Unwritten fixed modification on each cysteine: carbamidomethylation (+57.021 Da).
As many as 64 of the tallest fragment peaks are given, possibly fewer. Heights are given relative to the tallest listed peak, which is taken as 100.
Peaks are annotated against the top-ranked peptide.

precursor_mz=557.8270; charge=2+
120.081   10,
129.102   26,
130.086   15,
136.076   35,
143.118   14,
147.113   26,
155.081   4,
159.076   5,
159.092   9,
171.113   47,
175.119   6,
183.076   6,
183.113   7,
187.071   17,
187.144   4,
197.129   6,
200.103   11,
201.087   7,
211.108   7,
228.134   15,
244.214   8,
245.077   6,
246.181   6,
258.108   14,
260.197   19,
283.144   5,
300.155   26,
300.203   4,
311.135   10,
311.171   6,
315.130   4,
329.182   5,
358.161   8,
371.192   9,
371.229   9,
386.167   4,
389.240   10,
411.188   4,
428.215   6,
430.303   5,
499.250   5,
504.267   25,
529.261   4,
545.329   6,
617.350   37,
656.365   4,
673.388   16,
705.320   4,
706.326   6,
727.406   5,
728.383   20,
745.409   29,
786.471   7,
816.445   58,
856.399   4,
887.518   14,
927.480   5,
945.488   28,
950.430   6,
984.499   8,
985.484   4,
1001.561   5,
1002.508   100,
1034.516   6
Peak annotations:
129.102 → y1-H2O
130.086 → y1-NH3
147.113 → y1
211.108 → b2-NH3
228.134 → b2
246.181 → y2
311.171 → b3-H2O
329.182 → b3
430.303 → y4
545.329 → y5
656.365 → y6-NH3
673.388 → y6
786.471 → y7
887.518 → y8
1001.561 → y9
Potential peptides:
* LNTLQDAIVK | firm, 99%
Elemental formula: C49H87N13O16 | Precursor mass error: +0.1 ppm | Intensity explained: 19% | Source protein: Heat shock protein 70, putative (EHI_197860, C4M8K8) | Protein's organism: Entamoeba histolytica

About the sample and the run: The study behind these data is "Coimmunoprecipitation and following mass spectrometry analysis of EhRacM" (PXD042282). Source organism: Entamoeba histolytica HM-1:IMSS. Cleaved with trypsin. Recorded on Orbitrap Fusion Lumos.